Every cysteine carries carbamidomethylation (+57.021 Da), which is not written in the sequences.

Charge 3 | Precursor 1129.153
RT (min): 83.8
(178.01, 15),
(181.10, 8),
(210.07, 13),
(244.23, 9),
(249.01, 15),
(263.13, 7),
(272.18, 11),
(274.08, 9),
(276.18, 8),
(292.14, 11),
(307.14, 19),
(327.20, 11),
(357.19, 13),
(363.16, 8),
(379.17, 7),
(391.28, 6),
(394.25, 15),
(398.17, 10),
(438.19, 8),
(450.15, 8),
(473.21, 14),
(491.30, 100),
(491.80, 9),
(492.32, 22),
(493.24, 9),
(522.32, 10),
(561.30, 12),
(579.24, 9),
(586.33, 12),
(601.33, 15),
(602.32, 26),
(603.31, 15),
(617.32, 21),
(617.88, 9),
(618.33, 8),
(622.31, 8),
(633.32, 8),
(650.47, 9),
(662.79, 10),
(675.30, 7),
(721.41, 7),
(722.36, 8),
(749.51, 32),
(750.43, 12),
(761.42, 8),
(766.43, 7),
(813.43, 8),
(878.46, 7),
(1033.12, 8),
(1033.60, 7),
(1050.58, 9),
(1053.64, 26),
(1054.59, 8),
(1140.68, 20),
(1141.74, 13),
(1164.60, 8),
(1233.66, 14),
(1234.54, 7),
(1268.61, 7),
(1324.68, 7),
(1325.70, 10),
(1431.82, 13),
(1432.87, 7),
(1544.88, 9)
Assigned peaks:
mz,ion
307.14,y2 +CK
394.25,y3 +S
491.30,y4 +P
766.43,y6 +FQ
1053.64,y9 +GET
1140.68,y10 +S
1268.61,y11 +Q
1431.82,y12 +Y
1544.88,y13 +I
272.18,b3 +TGI
579.24,b5 +CM(ox)
650.47,b6 +A
749.51,b7 +V
878.46,b8 +E
1050.58,b10 +GD
1164.60,b11 +N
1324.68,b12 +C
601.33,y5-H2O
602.32,y5-NH3
561.30,b5-H2O
244.23,a3
622.31,a6
721.41,a7
750.43,b7 M+1
1054.59,y9 M+1
1141.74,y10 M+1
1432.87,y12 M+1
Candidate: TGICM(ox)AVEGDNCVFDGVIYQSGETFQPSCK (confidence 99%)
Modifications: oxidation on M5 | Elemental formula: C142H217N37O51S4 | Calculated mass: 3384.4407 Da | Backbone bonds with an ion: 17 of 29 | Precursor neutral mass: 3384.437 Da | Specificity: one end was not made by the enzyme

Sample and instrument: Peptides were generated by digestion with trypsin. The spectra were recorded with HCD fragmentation. The fragment scans are low resolution (about ±0.5 m/z).